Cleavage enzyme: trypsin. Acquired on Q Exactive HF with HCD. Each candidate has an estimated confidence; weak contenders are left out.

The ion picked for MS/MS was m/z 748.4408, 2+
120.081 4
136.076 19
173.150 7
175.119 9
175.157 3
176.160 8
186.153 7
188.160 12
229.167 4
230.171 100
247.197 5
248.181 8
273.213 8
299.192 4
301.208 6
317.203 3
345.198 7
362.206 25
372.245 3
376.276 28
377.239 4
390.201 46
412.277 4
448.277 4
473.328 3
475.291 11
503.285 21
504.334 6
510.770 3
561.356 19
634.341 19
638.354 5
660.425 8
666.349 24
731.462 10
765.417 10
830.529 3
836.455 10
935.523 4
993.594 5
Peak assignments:
- y1 +K(tmt), 376.28
- y2 +Q, 504.33
- y3 +G, 561.36
- y4 +V, 660.43
- y5 +A, 731.46
- y6 +V, 830.53
- y7 +Y, 993.59
- b1 +(tmt)-C(cam), 390.20
- b2 +I, 503.29
- b3 +Y, 666.35
- b4 +V, 765.42
- b5 +A, 836.46
- b6 +V, 935.52
- a1, 362.21
- a2, 475.29
- a3, 638.35
- imm. Y, 136.08
- intact tag, 230.17
Hits: {"(tmt)-C(cam)IYVAVGQK(tmt)": "very high, 99%"}
Calculated mass: 1494.8634 Da
Error: +2.4 ppm
Cleavages seen: 8 of 8
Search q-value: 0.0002
Residues whose order the peaks leave open: none